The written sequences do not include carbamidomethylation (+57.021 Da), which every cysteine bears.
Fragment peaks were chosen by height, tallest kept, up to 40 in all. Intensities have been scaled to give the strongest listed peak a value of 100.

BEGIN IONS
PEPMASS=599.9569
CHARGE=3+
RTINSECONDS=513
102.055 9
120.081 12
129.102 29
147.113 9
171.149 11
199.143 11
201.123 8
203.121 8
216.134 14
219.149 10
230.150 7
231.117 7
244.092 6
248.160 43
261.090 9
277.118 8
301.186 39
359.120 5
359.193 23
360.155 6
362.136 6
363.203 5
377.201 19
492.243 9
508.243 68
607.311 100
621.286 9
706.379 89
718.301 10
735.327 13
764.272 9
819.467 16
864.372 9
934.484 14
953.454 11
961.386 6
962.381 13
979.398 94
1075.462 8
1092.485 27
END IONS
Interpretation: SKFEENEDIVVMETK (high, 99%)
Chemical formula: C77H124N18O29S
Theoretical neutral mass: 1796.8502 Da
Matched intensity: 90%
Backbone bonds with an ion: 13 of 14
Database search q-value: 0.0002
Measured neutral mass: 1796.849 Da
Order not fixed by the main ion series: S1-K2
Identified fragments:
ion	m/z
y1	147.113
y2	248.160
y3	377.201
y4	508.243
y5	607.311
y6	706.379
y7	819.467
y8	934.484
b2	216.134
b3	363.203
b4	492.243
b5	621.286
b6	735.327
b7	864.372
b8	979.398
b9	1092.485
y1-18	129.102
y2-18	230.150
y3-18	359.193
b6-17	718.301
b8-18	961.386
b8-17	962.381
b9-17	1075.462
int VV-28	171.149
int VV	199.143
int VM-28	203.121
int VM	231.117
int EN	244.092
int ME	261.090
int FE	277.118
int NED	359.120
int MET	362.136
Imm-E	102.055
Imm-F	120.081

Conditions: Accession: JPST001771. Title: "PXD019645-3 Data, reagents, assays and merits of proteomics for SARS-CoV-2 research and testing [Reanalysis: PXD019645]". Experimental condition: material: cells. Proteins were cut into peptides with trypsin. For these measurements the instrument was Orbitrap Fusion Lumos.